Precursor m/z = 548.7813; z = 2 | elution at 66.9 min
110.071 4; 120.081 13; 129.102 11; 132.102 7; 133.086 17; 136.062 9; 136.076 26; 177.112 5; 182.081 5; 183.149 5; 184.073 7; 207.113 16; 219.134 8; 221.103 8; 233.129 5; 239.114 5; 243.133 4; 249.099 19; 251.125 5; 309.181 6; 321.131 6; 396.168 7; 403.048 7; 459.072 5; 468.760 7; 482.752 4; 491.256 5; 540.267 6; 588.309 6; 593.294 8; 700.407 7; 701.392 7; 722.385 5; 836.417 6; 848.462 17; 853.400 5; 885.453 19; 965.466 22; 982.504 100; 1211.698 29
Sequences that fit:
- (-17.03)-QHFLRGNEI - confident
Modifications: cyclisation to pyroglutamate on the N-terminus
Precursor mass error: +1.7 ppm
Explained intensity: 27%
Cleavages seen: 5 of 8
Source protein: Cytoplasmic dynein 1 heavy chain 1 (DYNC1H1, Q14204)
Organism: Homo sapiens
Precursor neutral mass: 1095.548 Da
Order taken from the database: Q1-H2, R5-N7
Fragment matches: 110.07 = H immonium | 120.08 = F immonium | 132.10 = y1 | 221.10 = a2 | 243.13 = y2-H2O | 249.10 = b2 | 396.17 = b3 | 540.27 = prec-NH3^2 | 588.31 = y5 | 701.39 = y6 | 836.42 = b7 | 848.46 = y7 | 965.47 = b8

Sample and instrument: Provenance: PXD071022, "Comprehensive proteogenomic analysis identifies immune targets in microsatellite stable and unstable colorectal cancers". Taxon: Homo sapiens. Sample details: material: primary tumor tissue (colon); clinical group: colorectal adenocarcinoma; extract: HLA class I peptides (W6/32 immunoprecipitation). No protease was used to prepare these peptides. These spectra were measured on Orbitrap Ascend.